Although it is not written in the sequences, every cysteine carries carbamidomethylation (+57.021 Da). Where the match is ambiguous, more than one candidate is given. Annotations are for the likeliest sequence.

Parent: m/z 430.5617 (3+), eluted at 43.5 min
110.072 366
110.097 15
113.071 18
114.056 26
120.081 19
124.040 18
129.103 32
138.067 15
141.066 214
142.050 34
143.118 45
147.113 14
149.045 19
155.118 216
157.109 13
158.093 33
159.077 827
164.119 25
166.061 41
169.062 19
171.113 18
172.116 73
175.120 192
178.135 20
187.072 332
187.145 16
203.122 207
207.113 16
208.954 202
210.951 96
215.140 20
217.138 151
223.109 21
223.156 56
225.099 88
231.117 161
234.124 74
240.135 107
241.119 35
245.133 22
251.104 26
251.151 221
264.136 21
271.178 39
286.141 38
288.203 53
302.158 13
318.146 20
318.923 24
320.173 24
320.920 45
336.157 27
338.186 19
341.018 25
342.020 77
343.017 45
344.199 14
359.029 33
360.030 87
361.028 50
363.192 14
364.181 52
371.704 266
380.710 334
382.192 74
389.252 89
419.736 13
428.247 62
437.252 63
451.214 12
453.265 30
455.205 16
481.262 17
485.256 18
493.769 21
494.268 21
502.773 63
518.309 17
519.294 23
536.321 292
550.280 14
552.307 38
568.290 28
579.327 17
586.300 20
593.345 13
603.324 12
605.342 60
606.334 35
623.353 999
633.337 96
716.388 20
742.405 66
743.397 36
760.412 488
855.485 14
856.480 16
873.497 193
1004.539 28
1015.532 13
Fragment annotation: 175.120: y1 +R | 288.203: y2 +L | 389.252: y3 +T | 536.321: y4 +F | 623.353: y5 +S | 760.412: y6 +H | 380.710: y6^2+ | 873.497: y7 +L | 437.252: y7^2+ | 1004.539: y8 +M | 502.773: y8^2+ | 552.307: y9^2+ +V | 187.072: b2 +DA | 286.141: b3 +V | 451.214: b8^2+ | 157.109: y1-H2O | 158.093: y1-NH3 | 271.178: y2-NH3 | 518.309: y4-H2O | 519.294: y4-NH3 | 605.342: y5-H2O | 742.405: y6-H2O | 371.704: y6-H2O^2+ | 855.485: y7-H2O | 428.247: y7-H2O^2+ | 493.769: y8-H2O^2+ | 169.062: b2-H2O | 159.077: a2 | 143.118: int AV-CO | 171.113: int AV | 187.145: int TL-CO | 203.122: int VM-CO | 215.140: int TL | 217.138: int ML-CO | 223.156: int LH-CO | 225.099: int HS | 231.117: int VM | 245.133: int ML | 251.151: int LH | 318.146: int SFT-H2O | 320.173: int LHS-H2O | 336.157: int SFT | 338.186: int LHS | 344.199: int VML | 382.192: int MLH | 481.262: int VMLH | 485.256: int LHSF | 110.072: imm. H | 120.081: imm. F | 494.268: y8-H2O^2+ isotope
Peptide call: DAVMLHSFTLR (99%)
Modified residues: none | Elemental formula: C57H92N16O16S | Calculated mass: 1288.6598 Da | Order taken from the database: D1-A2

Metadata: The sample originates from Homo sapiens. Precursor fragmentation: HCD.